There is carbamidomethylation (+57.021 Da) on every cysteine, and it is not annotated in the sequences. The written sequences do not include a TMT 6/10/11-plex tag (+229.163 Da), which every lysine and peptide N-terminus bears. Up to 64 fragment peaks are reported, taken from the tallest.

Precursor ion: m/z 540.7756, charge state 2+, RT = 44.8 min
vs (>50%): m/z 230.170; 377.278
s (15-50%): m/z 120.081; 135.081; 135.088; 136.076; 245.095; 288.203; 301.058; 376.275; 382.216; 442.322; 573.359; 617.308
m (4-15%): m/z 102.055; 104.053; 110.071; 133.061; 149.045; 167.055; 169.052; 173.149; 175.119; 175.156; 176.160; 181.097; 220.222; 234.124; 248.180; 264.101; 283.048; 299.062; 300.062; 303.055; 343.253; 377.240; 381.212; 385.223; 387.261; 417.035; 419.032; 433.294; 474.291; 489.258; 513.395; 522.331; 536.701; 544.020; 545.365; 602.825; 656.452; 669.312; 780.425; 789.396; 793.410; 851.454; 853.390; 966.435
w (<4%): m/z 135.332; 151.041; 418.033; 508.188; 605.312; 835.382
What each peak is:
ion	m/z
y1	133.061
y2	264.101
y4	508.188
b1	377.240
b2	474.291
b3	573.359
a3	545.365
imm M	104.053
imm F	120.081
tag ion	230.170
Possible sequences: {"FPVPM(+15.99)MN": 0.45}

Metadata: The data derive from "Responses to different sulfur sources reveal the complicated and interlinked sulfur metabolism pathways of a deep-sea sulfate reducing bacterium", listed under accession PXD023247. Origin (species): Oceanidesulfovibrio marinus. Recorded for this sample: run type: fraction series; strain: CS1; material: cells. Enzymatic digestion was performed using trypsin. Setup: Q Exactive Plus, HCD.